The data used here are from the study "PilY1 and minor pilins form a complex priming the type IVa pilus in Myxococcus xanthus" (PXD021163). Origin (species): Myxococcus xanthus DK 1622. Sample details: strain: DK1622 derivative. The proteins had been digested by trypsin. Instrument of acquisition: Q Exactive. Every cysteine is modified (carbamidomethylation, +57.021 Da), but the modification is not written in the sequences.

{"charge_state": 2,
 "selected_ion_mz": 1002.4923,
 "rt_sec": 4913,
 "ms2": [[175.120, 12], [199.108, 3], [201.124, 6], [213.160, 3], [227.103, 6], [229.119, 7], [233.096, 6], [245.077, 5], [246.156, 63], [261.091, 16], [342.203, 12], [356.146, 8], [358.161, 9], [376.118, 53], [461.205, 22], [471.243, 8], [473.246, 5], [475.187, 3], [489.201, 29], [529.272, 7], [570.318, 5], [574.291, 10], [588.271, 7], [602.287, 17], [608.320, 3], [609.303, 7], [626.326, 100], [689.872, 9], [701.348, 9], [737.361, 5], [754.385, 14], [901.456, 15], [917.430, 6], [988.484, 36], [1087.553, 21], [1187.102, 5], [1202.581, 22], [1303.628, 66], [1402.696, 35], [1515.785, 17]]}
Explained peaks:
175.12,y1 +R
246.16,y2 +A
529.27,y5 +PAD
626.33,y6 +P
754.39,y7 +Q
901.46,y8 +F
988.48,y9 +S
1087.55,y10 +V
1202.58,y11 +D
1303.63,y12 +T
1402.70,y13 +V
1515.79,y14 +L
261.09,b2 +ME
376.12,b3 +D
489.20,b4 +I
602.29,b5 +L
701.35,b6 +V
917.43,b8 +TD
608.32,y6-H2O
609.30,y6-NH3
737.36,y7-NH3
233.10,a2
461.21,a4
574.29,a5
201.12,int. VT
213.16,int. LV
229.12,int. DI
245.08,int. ED
342.20,int. DIL
358.16,int. EDI
471.24,int. EDIL
Proposed peptides:
1. MEDILVTDVSFQPPADAR	99%
Elemental formula: C87H138N22O30S | Share of listed intensity explained: 93% | Backbone bonds with an ion: 14 of 17 | Species: Myxococcus xanthus | Residues the ladder does not order: M1-E2, P14-D16